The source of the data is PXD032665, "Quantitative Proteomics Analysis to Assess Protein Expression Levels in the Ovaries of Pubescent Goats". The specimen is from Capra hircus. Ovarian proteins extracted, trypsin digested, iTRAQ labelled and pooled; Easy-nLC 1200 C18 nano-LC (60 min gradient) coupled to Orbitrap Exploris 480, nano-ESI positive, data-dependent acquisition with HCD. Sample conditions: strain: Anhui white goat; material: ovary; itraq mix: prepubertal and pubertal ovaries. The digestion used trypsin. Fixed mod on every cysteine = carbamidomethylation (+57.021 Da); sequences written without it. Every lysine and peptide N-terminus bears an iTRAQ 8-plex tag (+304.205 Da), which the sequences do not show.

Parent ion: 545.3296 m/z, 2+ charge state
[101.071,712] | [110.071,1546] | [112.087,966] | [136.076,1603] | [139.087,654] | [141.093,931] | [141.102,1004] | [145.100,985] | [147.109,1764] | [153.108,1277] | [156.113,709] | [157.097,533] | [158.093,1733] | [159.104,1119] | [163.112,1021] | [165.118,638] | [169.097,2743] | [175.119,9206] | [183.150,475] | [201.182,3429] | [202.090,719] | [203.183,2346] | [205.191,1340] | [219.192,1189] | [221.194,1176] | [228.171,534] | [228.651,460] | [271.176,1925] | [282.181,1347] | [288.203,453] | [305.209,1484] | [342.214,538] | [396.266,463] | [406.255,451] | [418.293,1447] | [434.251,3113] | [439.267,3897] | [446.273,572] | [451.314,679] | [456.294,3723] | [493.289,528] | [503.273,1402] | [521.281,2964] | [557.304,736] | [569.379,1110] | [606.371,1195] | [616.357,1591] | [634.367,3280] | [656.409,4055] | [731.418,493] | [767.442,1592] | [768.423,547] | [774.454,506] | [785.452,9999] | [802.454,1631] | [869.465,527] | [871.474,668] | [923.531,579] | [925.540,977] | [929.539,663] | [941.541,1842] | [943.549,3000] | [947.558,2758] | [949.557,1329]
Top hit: ESLPALR
Est. probability: 98%
Chemical formula: C41[13C]7H84N13[15N]O14; Theoretical neutral mass: 1088.6497 Da; Error: -4.6 ppm; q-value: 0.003; Neutral mass: 1088.645 Da; Residues whose order the peaks leave open: none
Identified fragments: y1 175.119 | y6 656.409 | y4-NH3 439.267 | y4 456.294 | b3 634.367 | b1 434.251 | b2 521.281 | int(PA) 169.097 | y2-NH3 271.176 | y1-NH3 158.093 | b5 802.454 | b3-H2O 616.357 | b2-H2O 503.273 | int(LPA) 282.181 | a3 606.371 | y5 569.379 | int(PA-CO) 141.102 | immonium R-NH3 112.087 | y3-NH3 342.214 | a2 493.289 | b4 731.418 | y4 2+ 228.651 | y2 288.203 | a1 406.255